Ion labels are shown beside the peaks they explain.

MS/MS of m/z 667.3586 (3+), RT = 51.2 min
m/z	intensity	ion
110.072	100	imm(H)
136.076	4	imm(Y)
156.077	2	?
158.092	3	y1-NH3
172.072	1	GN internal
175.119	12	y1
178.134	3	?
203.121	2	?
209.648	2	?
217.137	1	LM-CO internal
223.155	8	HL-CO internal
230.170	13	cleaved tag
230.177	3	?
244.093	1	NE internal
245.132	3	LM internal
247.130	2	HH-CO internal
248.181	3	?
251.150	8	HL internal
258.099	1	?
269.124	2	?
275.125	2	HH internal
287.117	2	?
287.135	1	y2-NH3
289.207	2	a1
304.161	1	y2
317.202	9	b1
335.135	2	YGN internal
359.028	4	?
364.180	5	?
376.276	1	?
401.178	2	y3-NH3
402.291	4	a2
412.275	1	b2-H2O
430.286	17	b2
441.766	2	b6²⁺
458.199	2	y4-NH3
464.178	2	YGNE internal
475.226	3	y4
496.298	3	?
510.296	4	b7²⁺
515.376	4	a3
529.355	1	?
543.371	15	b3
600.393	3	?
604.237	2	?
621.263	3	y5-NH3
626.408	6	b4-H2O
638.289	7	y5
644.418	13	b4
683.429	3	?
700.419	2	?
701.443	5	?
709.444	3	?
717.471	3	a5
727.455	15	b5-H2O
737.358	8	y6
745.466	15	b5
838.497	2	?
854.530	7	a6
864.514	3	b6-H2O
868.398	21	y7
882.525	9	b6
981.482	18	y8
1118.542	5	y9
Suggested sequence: (+229.16)-SLITTHHLMVYGNER
Assignment confidence: 99%
Mods: a TMT 6/10/11-plex tag on the N-terminus
Cleavages seen: 13 of 14
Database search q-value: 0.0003
Observed mass: 1999.054 Da
Order not fixed by the main ion series: G12-N13

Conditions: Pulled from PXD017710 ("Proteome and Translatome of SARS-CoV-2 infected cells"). Source organism: Homo sapiens. Conditions of this sample: run type: fraction series; material: cells; fraction: 8. Proteins were proteolysed with trypsin. Measured on Q Exactive HF (HCD).